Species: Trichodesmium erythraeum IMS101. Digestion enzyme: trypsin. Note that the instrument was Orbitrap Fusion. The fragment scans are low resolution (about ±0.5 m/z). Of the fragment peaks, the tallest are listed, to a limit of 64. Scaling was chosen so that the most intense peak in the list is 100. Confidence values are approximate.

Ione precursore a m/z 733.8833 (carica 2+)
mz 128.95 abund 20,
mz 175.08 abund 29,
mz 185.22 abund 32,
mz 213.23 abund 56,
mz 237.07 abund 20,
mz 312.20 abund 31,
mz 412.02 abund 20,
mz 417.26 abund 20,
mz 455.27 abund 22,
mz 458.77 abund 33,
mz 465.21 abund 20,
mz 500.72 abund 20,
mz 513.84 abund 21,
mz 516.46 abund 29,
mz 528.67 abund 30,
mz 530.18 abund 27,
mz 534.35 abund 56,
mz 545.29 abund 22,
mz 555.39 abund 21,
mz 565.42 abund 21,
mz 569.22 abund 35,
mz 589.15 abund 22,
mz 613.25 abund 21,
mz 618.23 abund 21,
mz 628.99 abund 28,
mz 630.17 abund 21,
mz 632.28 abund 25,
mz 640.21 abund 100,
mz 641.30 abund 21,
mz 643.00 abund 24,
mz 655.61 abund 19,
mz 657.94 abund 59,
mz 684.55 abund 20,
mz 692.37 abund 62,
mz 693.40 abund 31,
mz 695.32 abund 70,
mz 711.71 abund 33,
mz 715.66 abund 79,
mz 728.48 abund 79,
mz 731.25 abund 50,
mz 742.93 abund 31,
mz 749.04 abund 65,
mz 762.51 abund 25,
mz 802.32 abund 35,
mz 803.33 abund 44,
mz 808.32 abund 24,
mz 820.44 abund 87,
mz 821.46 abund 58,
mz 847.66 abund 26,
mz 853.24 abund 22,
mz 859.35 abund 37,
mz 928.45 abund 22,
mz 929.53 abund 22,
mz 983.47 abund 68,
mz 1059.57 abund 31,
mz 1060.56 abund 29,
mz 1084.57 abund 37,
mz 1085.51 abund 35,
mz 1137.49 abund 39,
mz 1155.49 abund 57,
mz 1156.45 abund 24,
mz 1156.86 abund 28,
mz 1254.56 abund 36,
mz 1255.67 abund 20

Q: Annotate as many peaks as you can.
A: 175.08 is y1 +R, 534.35 is y6, 692.37 is y8 +SA, 820.44 is y9 +Q, 983.47 is y10 +Y, 1084.57 is y11 +T, 1155.49 is y12 +A, 1254.56 is y13 +V, 213.23 is b2 +LV, 312.20 is b3 +V, 1059.57 is b11-H2O, 185.22 is a2, 693.40 is y8 iso1, 821.46 is y9 iso1, 1156.45 is y12 iso1, 1255.67 is y13 iso1

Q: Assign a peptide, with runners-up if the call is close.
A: LVVATYQSASGAGSR [firm]

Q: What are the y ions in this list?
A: y1, y6, y8, y9, y10, y11, y12 and y13.

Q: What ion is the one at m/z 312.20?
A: The peak at m/z 312.20 is the ion b3, which here means the first 3 residues (LVV), charge 1+.